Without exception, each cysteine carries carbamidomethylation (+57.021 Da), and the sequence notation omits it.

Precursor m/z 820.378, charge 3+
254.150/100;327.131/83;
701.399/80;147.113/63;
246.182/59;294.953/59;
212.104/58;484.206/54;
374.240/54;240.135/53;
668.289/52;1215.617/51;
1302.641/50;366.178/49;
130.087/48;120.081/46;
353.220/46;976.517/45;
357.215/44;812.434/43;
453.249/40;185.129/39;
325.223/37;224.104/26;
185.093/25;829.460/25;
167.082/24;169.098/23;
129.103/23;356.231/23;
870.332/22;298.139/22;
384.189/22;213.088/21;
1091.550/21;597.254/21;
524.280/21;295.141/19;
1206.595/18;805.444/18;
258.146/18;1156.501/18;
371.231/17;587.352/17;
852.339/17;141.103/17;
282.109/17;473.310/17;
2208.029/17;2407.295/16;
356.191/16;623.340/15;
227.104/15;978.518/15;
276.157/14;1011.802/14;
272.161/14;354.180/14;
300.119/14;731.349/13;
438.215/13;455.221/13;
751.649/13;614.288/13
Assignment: DPSPEAADSASGAPNDFQNNVQVK picked at isotope +1
Chance of being right: 0.90
Chemical formula: C102H156N30O41; Calculated monoisotopic mass: 2457.1044 Da; Bonds covered: 14 of 23; Measured neutral mass: 2458.112 Da (M+1 peak)
Ion assignments: 147.113 [y_1], 246.182 [y_2], 374.240 [y_3], 473.310 [y_4], 587.352 [y_5], 701.399 [y_6], 829.460 [y_7], 976.517 [y_8], 1091.550 [y_9], 1302.641 [y_11], 213.088 [b_2], 300.119 [b_3], 597.254 [b_6], 668.289 [b_7], 129.103 [y_1-18], 130.087 [y_1-17], 356.231 [y_3-18], 357.215 [y_3-17], 812.434 [y_7-17], 282.109 [b_3-18], 852.339 [b_9-18], 185.093 [a_2], 141.103 [internal AP-28], 169.098 [internal AP], 212.104 [internal PN], 227.104 [internal PE], 298.139 [internal PEA], 327.131 [internal PND], 484.206 [internal PEAAD], 120.081 [Imm-F]

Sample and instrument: Species of origin: Homo sapiens. Method used for fragmentation: HCD.